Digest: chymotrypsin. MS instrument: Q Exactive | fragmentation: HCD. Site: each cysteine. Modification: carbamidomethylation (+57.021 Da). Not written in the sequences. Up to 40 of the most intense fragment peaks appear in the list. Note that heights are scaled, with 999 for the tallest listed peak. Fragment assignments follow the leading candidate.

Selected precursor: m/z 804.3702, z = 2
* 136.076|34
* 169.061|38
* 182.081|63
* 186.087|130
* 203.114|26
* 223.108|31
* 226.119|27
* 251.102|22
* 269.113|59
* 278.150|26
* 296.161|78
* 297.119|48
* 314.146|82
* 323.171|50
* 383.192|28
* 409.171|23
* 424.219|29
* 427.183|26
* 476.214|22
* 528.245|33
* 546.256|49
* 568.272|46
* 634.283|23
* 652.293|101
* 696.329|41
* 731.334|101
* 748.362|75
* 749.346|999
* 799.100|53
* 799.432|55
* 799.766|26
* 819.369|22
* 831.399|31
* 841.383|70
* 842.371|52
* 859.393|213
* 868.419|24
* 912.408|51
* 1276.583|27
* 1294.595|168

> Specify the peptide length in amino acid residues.
Residues: 15.

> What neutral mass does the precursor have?
1606.726 Da = 2 × (m/z − 1.00728).

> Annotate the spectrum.
136.076 → imm Y
169.061 → b2-NH3+
182.081 → y1+
186.087 → b2+
226.119 → int QP
251.102 → y2-H2O+
269.113 → y2+
278.150 → int PPT-H2O
296.161 → int PPT
297.119 → b3-NH3+
314.146 → b3+
323.171 → int QPP
383.192 → int PPTS
409.171 → y4-H2O+
424.219 → int QPPT
427.183 → y4+
546.256 → int PPTSY
568.272 → int PPQTGS
634.283 → y6-H2O+
652.293 → y6+
696.329 → b7+
731.334 → y7-H2O+
749.346 → y7+
831.399 → a8+
841.383 → b8-H2O+
842.371 → b8-NH3+
859.393 → b8+
912.408 → y8+
1276.583 → y12-H2O+
1294.595 → y12+

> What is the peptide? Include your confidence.
GQQPPTSYPPQTGSY (prob. 99%)

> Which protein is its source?
RNA-binding protein EWS (EWSR1, Q01844), residues 233 to 247.

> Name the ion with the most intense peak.
Peak at m/z 749.346, assigned y7+: the last 7 residues (PPQTGSY), charge 1+.

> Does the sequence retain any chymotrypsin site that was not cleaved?
No site was missed.

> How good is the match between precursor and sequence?
We calculate m/z 804.3705, so the error is -0.3 ppm.